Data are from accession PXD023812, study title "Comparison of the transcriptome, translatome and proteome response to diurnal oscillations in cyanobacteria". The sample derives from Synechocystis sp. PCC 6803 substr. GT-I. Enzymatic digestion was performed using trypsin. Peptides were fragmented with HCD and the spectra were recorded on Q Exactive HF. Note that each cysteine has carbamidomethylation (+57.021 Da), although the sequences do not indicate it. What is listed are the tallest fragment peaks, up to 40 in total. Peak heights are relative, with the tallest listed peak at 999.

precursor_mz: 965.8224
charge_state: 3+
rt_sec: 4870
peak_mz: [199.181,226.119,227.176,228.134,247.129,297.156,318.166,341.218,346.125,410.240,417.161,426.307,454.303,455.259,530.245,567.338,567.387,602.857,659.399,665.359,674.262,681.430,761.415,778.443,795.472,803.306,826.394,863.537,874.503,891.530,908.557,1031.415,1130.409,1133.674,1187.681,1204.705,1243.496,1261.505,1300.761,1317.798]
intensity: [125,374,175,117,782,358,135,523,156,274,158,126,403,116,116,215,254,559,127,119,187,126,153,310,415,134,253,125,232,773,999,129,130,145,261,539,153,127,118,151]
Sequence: ILNLLNNLPQAIATEDLEDDDSGLALD
Conf.: 0.90
Other candidates: none found
PTMs: none
Chemical formula: C124H203N31O48
Precursor error: +2.0 ppm
Protein: Ribosome-binding factor A (rbfA, Q55625)
Location: 107-133
Protein's organism: Synechocystis sp.
Order not shown by the fragments: P9-Q10, A13-L24, L26-D27
Assigned peaks: {"199.181": "a2", "226.119": "int. PQ", "227.176": "b2", "228.134": "int. LN", "247.129": "y2", "297.156": "int. PQA", "318.166": "y3", "341.218": "b3", "346.125": "int. TED", "410.240": "int. LPQA", "417.161": "int. ATED", "426.307": "a4", "454.303": "b4", "455.259": "int. NLLN", "567.387": "b5", "681.430": "b6", "778.443": "b7-17", "795.472": "b7", "891.530": "b8-17", "908.557": "b8", "1031.415": "y10-18", "1133.674": "b10", "1187.681": "b11-17", "1204.705": "b11", "1300.761": "b12-17", "1317.798": "b12"}